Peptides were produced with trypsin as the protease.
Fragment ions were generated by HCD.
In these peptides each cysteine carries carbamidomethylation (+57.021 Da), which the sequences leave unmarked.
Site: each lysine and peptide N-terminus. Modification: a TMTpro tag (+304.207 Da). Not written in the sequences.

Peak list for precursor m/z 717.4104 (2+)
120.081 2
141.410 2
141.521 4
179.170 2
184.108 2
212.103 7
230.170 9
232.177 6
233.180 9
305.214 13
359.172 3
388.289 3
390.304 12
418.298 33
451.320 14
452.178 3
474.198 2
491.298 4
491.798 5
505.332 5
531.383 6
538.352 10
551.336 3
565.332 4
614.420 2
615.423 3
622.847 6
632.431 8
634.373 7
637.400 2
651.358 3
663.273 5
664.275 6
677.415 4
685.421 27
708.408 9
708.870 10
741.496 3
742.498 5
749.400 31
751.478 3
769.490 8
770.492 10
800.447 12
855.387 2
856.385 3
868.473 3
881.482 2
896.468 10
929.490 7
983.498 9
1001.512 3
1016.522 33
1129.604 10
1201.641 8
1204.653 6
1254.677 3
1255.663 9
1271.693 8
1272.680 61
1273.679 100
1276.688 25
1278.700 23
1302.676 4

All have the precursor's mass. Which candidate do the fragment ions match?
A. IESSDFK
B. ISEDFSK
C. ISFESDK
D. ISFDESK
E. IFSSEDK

Final answer: B, ISEDFSK.

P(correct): 0.99
Fragment annotation: 418.298 -> b1; 1016.522 -> y6; 749.400 -> b4; 685.421 -> y3; 451.320 -> y1; 305.214 -> whole tag; 800.447 -> y4; 390.304 -> a1; 896.468 -> b5; 538.352 -> y2; 983.498 -> b6; 708.408 -> parent-H2O++; 634.373 -> b3; 929.490 -> y5; 505.332 -> b2; 868.473 -> a5; 120.081 -> Imm-F